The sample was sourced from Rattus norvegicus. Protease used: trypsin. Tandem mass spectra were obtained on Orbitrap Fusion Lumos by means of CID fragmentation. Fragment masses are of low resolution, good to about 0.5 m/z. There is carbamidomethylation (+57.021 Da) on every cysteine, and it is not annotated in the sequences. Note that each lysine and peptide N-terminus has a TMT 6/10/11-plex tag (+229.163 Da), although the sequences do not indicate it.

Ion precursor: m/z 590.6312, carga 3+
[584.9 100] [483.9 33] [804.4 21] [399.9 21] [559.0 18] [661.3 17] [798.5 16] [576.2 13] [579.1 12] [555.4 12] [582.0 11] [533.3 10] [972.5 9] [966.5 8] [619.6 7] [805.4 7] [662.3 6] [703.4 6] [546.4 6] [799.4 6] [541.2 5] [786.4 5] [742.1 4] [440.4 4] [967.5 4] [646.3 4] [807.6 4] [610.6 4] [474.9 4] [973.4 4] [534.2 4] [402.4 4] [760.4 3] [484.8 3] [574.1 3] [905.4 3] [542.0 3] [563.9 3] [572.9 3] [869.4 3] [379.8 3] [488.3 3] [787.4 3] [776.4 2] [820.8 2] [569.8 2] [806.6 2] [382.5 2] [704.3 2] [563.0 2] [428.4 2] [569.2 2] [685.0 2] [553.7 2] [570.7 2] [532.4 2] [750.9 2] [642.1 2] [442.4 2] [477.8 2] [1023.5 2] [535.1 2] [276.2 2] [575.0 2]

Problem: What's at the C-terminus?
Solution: Arginine, i.e. R.

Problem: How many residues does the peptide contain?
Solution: The peptide has 14 residues.

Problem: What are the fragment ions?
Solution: 533.3 y(4), 661.3 y(5) +Q, 399.9 y(6)^2+ +H, 869.4 y(7) +A, 966.5 y(8) +P, 483.9 y(8)^2+, 488.3 b(2) +EE, 646.3 b(4) +AS, 703.4 b(5) +G, 804.4 b(6) +T, 972.5 b(8) +PA, 555.4 b(9)^2+ +H, 685.0 b(11)^2+ +QM, 786.4 b(6)-H2O, 798.5 y(6) or b(13)^2+, 584.9 precursor-H2O^3+, 662.3 y(5) 13C, 704.3 b(5) 13C, 787.4 b(6)-H2O 13C, 805.4 b(6) 13C, 967.5 y(8) 13C, 973.4 b(8) 13C

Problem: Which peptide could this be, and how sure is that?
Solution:
1. EEASGTPAHQMNLR [0.99]

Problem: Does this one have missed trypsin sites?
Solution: Missed cleavages: none.

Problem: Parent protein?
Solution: FERM domain containing kindlin 2 (Fermt2, A0A8I6G699), residues 658 to 671.

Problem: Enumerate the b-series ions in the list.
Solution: b2, b4, b5, b6, b8, b9 and b11.